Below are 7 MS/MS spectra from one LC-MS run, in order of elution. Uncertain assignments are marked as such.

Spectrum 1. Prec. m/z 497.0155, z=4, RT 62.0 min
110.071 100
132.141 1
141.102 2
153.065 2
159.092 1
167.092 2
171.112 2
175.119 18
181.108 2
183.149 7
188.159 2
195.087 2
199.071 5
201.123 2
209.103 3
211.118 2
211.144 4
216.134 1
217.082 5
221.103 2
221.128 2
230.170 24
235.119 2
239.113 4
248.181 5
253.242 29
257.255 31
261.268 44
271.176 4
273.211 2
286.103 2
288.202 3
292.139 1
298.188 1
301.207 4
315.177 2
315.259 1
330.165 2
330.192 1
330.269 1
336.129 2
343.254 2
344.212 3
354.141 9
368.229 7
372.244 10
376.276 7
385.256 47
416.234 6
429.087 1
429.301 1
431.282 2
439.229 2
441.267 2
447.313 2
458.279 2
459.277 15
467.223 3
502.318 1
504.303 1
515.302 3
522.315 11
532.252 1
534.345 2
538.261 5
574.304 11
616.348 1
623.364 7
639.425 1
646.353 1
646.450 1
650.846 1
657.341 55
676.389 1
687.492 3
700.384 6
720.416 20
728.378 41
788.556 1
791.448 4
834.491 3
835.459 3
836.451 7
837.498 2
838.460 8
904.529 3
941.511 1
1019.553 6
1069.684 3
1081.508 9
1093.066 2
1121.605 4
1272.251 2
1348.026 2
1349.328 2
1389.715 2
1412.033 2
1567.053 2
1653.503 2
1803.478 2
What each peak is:
- y(1) +R, 175.119
- y(2) +I, 288.202
- y(3) +P, 385.256
- y(4) +H, 522.315
- y(5) +T, 623.364
- y(6) +P, 720.416
- y(7) +A, 791.448
- y(8) +L, 904.529
- y(9) +D, 1019.553
- b(1) +(tmt)-A, 301.207
- b(2) +A, 372.244
- b(3) +S, 459.277
- b(4) +D, 574.304
- b(5) +T(-h2o), 657.341
- b(6) +A, 728.378
- b(9) +HTD, 1081.508
- y(2)-NH3, 271.176
- y(3)-NH3, 368.229
- y(4)-H2O, 504.303
- b(3)-H2O, 441.267
- b(9)-H2O^2+, 532.252
- a(1), 273.211
- a(3), 431.282
- a(6), 700.384
- AH-CO internal, 181.108
- PI-CO internal, 183.149
- DT(-h2o) internal, 199.071
- AH internal, 209.103
- HT-CO internal, 211.118
- PI internal, 211.144
- TD internal, 217.082
- HT-H2O internal, 221.103
- HP internal, 235.119
- HT internal, 239.113
- SDT(-h2o) internal, 286.103
- T(-h2o)AH internal, 292.139
- TDL internal, 330.165
- HTD-H2O internal, 336.129
- HTD internal, 354.141
- HTDL internal, 467.223
- immonium H, 110.071
- whole tag, 230.170
Assignment: (tmt)-AASDT(-h2o)AHTDLAPTHPIR
Confidence in the match: low, 55%
Other candidates: (tmt)-AASDTAHT(-h2o)DLAPTHPIR [very low, 30%]
Protein match: 14-3-3 protein epsilon (MGAL_10B038779, A0A8B6GKK5); Position in protein: 308-324

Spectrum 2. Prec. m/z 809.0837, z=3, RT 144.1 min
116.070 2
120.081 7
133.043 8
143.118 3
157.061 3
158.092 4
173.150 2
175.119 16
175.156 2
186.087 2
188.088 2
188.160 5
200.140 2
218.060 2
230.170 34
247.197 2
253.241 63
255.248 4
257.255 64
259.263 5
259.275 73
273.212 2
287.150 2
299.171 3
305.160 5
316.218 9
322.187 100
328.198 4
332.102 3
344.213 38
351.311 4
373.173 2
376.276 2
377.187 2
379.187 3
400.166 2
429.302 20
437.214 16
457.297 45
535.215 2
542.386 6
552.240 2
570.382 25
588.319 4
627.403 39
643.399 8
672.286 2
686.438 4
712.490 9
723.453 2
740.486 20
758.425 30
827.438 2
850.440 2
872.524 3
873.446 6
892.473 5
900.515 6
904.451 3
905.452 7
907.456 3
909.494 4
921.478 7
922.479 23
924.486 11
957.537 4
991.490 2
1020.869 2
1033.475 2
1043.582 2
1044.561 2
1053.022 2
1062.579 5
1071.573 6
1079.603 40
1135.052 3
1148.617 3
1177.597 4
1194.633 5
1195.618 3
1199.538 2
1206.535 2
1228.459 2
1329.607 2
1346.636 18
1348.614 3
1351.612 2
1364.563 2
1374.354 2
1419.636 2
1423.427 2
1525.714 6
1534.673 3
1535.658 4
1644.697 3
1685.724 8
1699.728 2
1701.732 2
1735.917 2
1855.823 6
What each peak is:
- y(1) +R, 175.119
- y(2) +F, 322.187
- y(3) +D, 437.214
- y(4) +D, 552.240
- y(5) +K(tmt), 909.494
- y(7) +GI, 1079.603
- y(8) +N(deam), 1194.633
- y(11) +GNC(cam), 1525.714
- b(1) +(tmt)-N, 344.213
- b(2) +L, 457.297
- b(3) +I, 570.382
- b(4) +G, 627.403
- b(5) +L, 740.486
- b(6) +C(cam), 900.515
- b(7) +G, 957.537
- b(8) +N, 1071.573
- b(10) +C(cam)N(deam), 1346.636
- y(1)-NH3, 158.092
- y(2)-NH3, 305.160
- y(4)-NH3, 535.215
- y(5)-NH3, 892.473
- y(7)-NH3, 1062.579
- y(8)-NH3, 1177.597
- b(5)-NH3, 723.453
- b(10)-NH3, 1329.607
- a(1), 316.218
- a(2), 429.302
- a(3), 542.386
- a(5), 712.490
- a(6), 872.524
- a(8), 1043.582
- C(cam)G internal, 218.060
- C(cam)GN internal, 332.102
- K(tmt)DD internal, 588.319
- N(deam)GIK(tmt) internal, 643.399
- immonium F, 120.081
- immonium C(cam), 133.043
- whole tag, 230.170
Assignment: (tmt)-NLIGLC(cam)GNC(cam)N(deam)GIK(tmt)DDFR
Confidence in the match: very high, 99%
Elemental formula: C97[13C]8H171N27[15N]2O32S2; Calculated mass: 2424.2295 Da; Precursor mass error: -0.1 ppm; Intensity explained: 56%; Order not fixed by the main ion series: G11-I12

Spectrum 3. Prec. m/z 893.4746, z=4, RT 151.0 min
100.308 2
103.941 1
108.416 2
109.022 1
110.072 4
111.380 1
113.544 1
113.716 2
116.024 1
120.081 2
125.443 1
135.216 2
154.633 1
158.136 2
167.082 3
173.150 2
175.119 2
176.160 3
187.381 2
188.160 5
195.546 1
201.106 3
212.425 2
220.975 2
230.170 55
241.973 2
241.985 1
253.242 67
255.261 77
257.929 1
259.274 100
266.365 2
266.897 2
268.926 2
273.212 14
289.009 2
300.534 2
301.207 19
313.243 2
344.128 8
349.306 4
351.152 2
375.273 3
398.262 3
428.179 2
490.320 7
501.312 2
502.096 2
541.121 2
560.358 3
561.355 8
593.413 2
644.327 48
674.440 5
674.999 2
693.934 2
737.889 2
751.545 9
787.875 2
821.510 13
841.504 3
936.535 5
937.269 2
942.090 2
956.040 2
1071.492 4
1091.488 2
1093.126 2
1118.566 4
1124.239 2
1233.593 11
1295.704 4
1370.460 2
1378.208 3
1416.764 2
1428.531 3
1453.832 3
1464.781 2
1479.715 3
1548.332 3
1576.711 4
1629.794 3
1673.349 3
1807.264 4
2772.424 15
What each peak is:
- y(2) +NK(tmt), 490.320
- y(3) +A, 561.355
- y(4) +L, 674.440
- y(5) +F, 821.510
- y(6) +N(deam), 936.535
- y(8) +C(cam)K(tmt), 1453.832
- b(1) +(tmt)-A, 301.207
- b(2) +P, 398.262
- b(4) +MD, 644.327
- b(9), 1071.492
- a(1), 273.212
- PMD internal, 344.128
- PGSGE internal, 428.179
- immonium F, 120.081
- whole tag, 230.170
Assignment: (tmt)-APMDPGSGEAFK(tmt)DDQIC(cam)K(tmt)N(deam)FLANK(tmt)
Confidence in the match: high, 90%
Elemental formula: C146[13C]16H256N34[15N]4O47S2; Calculated mass: 3569.8670 Da; Precursor mass error: +0.7 ppm; Intensity explained: 32%; Protein match: DJ-1/PfpI domain-containing protein (MGAL_10B009790, A0A8B6DHR2); Position in protein: 71-94; Order not fixed by the main ion series: M3-D4, P5-E9, A10-I16, C17-K18, N23-K24

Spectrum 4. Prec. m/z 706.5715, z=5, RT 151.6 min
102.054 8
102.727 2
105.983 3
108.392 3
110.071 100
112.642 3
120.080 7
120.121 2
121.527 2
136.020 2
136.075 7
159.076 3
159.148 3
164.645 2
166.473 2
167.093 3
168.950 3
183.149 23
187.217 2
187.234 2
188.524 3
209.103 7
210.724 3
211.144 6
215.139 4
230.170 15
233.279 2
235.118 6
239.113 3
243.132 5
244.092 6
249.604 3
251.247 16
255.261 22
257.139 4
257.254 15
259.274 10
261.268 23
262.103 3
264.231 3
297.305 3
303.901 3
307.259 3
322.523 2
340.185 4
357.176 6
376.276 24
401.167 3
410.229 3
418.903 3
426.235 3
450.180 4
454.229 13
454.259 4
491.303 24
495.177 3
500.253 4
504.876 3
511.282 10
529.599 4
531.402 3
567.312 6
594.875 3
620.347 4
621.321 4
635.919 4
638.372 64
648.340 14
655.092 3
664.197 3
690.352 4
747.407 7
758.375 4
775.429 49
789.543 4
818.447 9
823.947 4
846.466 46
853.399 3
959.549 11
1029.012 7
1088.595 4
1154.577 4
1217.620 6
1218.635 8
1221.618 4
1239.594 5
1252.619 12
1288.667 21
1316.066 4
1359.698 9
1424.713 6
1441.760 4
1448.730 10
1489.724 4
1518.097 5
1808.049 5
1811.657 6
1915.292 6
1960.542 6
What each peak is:
- y(1) +K(tmt), 376.276
- y(2) +D, 491.303
- y(3) +F, 638.372
- y(4) +H, 775.429
- y(5) +A, 846.466
- y(6) +I, 959.549
- y(7) +E, 1088.595
- y(8) +E, 1217.620
- y(9) +A, 1288.667
- y(10) +A, 1359.698
- b(2) +(tmt)-SH(cam), 511.282
- b(3) +H, 648.340
- b(4) +V, 747.407
- b(5) +A, 818.447
- b(9), 1252.619
- b(16)^2+, 1029.012
- b(11)-H2O, 1448.730
- a(3), 620.347
- SA internal, 159.076
- PI-CO internal, 183.149
- AH internal, 209.103
- PI internal, 211.144
- LT internal, 215.139
- HP internal, 235.118
- TH internal, 239.113
- EL internal, 243.132
- EN internal, 244.092
- PIE internal, 340.185
- IEN internal, 357.176
- AAEE internal, 401.167
- PIEN internal, 454.229
- PIENI internal, 567.312
- immonium E, 102.054
- immonium H, 110.071
- immonium F, 120.080
- whole tag, 230.170
Assignment: (tmt)-SH(cam)HVAFSAELTHPIENIAAEEIAHFDK(tmt)
Confidence in the match: low, 50%
Other candidates: (tmt)-SHH(cam)VAFSAELTHPIENIAAEEIAHFDK(tmt) [very low, 20%]

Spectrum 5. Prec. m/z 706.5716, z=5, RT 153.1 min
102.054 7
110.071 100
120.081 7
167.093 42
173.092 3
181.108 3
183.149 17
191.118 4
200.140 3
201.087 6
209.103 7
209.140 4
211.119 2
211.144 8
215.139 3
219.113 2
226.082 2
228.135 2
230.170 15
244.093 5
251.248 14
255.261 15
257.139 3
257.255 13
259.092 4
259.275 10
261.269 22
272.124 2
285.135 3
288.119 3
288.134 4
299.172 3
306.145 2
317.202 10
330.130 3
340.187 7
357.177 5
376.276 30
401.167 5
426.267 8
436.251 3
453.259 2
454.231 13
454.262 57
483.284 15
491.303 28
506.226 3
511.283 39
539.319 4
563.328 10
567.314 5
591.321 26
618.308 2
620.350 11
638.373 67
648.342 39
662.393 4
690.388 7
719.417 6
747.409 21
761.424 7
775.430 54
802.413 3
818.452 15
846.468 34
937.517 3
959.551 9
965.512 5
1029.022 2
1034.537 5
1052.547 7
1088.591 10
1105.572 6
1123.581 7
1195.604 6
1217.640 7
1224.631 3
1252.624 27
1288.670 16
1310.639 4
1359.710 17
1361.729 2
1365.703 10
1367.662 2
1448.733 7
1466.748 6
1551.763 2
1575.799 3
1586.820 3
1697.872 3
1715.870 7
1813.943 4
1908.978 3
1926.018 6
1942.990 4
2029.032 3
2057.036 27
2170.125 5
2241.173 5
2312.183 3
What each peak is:
- y(1) +K(tmt), 376.276
- y(2) +D, 491.303
- y(3) +F, 638.373
- y(4) +H, 775.430
- y(5) +A, 846.468
- y(6) +I, 959.551
- y(7) +E, 1088.591
- y(8) +E, 1217.640
- y(9) +A, 1288.670
- y(10) +A, 1359.710
- y(12) +NI, 1586.820
- y(13) +E, 1715.870
- y(15) +PI, 1926.018
- b(1) +(tmt)-S, 317.202
- b(2) +H, 454.262
- b(3) +H(cam), 648.342
- b(4) +V, 747.409
- b(5) +A, 818.452
- b(6) +F, 965.512
- b(7) +S, 1052.547
- b(8) +A, 1123.581
- b(9) +E, 1252.624
- b(10) +L, 1365.703
- b(11) +T, 1466.748
- b(12)^2+ +H, 802.413
- b(14) +PI, 1813.943
- b(15) +E, 1942.990
- b(16) +N, 2057.036
- b(16)^2+, 1029.022
- b(17) +I, 2170.125
- b(18) +A, 2241.173
- b(19) +A, 2312.183
- y(13)-H2O, 1697.872
- y(15)-NH3, 1908.978
- b(2)-H2O, 436.251
- b(7)-H2O, 1034.537
- b(8)-H2O, 1105.572
- b(11)-H2O, 1448.733
- a(2), 426.267
- a(3), 620.350
- a(4), 719.417
- a(6), 937.517
- a(9), 1224.631
- a(16), 2029.032
- AE-CO internal, 173.092
- AH-CO internal, 181.108
- PI-CO internal, 183.149
- AF-CO internal, 191.118
- NI-CO internal, 200.140
- AE internal, 201.087
- AH internal, 209.103
- PI internal, 211.144
- LT internal, 215.139
- AF internal, 219.113
- EN-H2O internal, 226.082
- NI internal, 228.135
- EN internal, 244.093
- HF-CO internal, 257.139
- EE internal, 259.092
- AAE internal, 272.124
- HF internal, 285.135
- SAE internal, 288.119
- AFS-H2O internal, 288.134
- NIA internal, 299.172
- AFS internal, 306.145
- AEE internal, 330.130
- PIE internal, 340.187
- IEN internal, 357.177
- AAEE internal, 401.167
- PIEN internal, 454.231
- PIENI internal, 567.314
- immonium E, 102.054
- immonium H, 110.071
- immonium F, 120.081
- whole tag, 230.170
Assignment: (tmt)-SHH(cam)VAFSAELTHPIENIAAEEIAHFDK(tmt)
Confidence in the match: moderate, 65%
Other candidates: (tmt)-SH(cam)HVAFSAELTHPIENIAAEEIAHFDK(tmt) [very low, 5%]

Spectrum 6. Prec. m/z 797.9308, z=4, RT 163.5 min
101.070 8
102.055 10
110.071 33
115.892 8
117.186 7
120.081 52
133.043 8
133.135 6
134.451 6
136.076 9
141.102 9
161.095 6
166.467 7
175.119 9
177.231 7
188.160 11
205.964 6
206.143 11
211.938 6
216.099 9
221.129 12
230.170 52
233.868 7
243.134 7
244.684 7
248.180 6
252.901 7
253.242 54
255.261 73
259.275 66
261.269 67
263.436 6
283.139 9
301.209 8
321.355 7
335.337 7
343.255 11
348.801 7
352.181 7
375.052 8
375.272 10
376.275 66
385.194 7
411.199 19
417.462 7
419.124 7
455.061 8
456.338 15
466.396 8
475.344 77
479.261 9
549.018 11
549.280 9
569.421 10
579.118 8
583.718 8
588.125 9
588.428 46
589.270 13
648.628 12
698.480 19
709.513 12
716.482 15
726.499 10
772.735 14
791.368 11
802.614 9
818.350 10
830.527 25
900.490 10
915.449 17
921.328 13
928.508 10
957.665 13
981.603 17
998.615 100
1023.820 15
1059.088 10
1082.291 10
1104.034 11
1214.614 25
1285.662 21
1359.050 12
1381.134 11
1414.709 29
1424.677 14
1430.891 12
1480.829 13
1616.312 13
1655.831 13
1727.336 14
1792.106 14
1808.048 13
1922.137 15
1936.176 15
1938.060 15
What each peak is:
- y(1) +K(tmt), 376.275
- y(2) +V, 475.344
- y(3) +L, 588.428
- y(4) +Q, 716.482
- y(5) +N, 830.527
- y(7) +PA, 998.615
- b(1) +(tmt)-A, 301.209
- b(5), 915.449
- b(9), 1285.662
- b(10) +E, 1414.709
- y(7)-NH3, 981.603
- b(4)-H2O^2+, 385.194
- b(7)-H2O^2+, 549.280
- PAN internal, 283.139
- PANQ internal, 411.199
- immonium Q, 101.070
- immonium E, 102.055
- immonium H, 110.071
- immonium F, 120.081
- immonium Y, 136.076
- whole tag, 230.170
Assignment: (tmt)-AYH(cam)EQLSVAEITNATFEPANQLVK(tmt)
Confidence in the match: very low, 35%

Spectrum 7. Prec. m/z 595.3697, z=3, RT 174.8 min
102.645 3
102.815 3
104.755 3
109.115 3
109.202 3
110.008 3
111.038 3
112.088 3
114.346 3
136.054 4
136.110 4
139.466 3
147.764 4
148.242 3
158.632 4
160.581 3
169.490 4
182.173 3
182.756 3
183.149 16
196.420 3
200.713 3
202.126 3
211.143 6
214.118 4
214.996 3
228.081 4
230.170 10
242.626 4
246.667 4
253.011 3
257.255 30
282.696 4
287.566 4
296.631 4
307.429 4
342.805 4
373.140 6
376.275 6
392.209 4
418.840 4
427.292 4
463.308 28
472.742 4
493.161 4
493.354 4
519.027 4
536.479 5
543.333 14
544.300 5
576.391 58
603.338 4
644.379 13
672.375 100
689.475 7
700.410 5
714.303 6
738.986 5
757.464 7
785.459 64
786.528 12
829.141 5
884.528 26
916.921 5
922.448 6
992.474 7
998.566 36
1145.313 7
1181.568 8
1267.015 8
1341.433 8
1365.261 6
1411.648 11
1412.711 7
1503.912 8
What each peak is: no ion series assigned
Assignment: unknown

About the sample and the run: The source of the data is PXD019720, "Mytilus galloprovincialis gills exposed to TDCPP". The sample was prepared from Mytilus galloprovincialis. Recorded for this sample: run type: fraction series; material: gills; mixed conditions: control, solvent control (acetone) and TDCPP 10 µg/L at 7 and 28 days; extract: high pH reversed-phase peptide fraction; fraction: fraction 5. Enzyme: trypsin. Acquisition instrument: LTQ Orbitrap Elite.